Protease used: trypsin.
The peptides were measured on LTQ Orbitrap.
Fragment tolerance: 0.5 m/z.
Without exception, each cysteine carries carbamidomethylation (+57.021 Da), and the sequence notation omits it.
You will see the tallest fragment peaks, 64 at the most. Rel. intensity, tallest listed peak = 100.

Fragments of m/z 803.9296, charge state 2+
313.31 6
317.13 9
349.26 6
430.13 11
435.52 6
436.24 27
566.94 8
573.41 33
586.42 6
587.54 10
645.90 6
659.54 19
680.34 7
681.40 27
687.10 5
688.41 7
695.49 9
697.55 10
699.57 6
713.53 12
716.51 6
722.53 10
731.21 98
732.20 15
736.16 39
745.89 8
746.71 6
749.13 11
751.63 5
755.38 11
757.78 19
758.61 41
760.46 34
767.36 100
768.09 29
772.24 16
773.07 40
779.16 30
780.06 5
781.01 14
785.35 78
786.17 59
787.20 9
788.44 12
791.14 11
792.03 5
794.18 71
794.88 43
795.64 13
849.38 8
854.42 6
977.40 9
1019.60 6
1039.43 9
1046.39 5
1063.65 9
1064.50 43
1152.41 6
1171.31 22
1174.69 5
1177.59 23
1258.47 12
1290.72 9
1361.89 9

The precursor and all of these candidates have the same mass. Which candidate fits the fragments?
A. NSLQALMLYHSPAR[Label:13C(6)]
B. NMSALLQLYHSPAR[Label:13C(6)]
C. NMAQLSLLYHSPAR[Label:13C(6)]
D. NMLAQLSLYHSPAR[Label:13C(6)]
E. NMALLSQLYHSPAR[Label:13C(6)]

The peptide is NMALLSQLYHSPAR[Label:13C(6)] (E). For the b and y ions, the match counts are 11 for A, 14 for B, 16 for C, 15 for D and 20 for E.

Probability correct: 0.99
Assignments: 794.88 parent-H2O 2+; 1064.50 y9; 736.16 y6; 573.41 y5; 436.24 y4; 681.40 y12 2+; 1177.59 y10; 1171.31 b10; 1258.47 b11; 430.13 b4; 1290.72 y11; 977.40 y8; 317.13 b3; 1361.89 y12; 849.38 y7; 586.42 b10 2+; 349.26 y3; 645.90 y11 2+; 854.42 b8-NH3; 1046.39 y9-H2O